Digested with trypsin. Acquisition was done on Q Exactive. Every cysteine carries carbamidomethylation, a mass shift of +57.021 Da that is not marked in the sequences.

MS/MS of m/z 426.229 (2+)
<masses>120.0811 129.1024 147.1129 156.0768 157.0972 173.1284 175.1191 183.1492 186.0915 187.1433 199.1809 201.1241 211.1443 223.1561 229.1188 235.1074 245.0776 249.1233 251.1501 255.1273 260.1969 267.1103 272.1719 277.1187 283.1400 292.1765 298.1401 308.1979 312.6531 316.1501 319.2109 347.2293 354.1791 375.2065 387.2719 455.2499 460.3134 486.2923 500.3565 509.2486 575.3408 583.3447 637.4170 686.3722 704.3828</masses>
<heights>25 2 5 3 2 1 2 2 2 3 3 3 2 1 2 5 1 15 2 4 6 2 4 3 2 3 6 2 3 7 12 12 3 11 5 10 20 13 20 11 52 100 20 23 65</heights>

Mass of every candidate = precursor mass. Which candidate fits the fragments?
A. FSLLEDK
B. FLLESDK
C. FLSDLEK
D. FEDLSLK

D, namely FEDLSLK. The b and y ion matches total 3 for A, 2 for B, 2 for C and 7 for D.

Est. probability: 99%
Labelled peaks:
* 704.3828 = y6
* 575.3408 = y5
* 120.0811 = immonium F
* 686.3722 = y6-H2O
* 460.3134 = y4
* 249.1233 = a2
* 347.2293 = y3
* 316.1501 = int(DLS)
* 298.1401 = int(DLS-H2O)
* 260.1969 = y2
* 147.1129 = y1
* 277.1187 = b2
* 201.1241 = int(LS)
* 129.1024 = y1-H2O
* 229.1188 = int(DL)
* 173.1284 = int(LS-CO)
* 245.0776 = int(ED)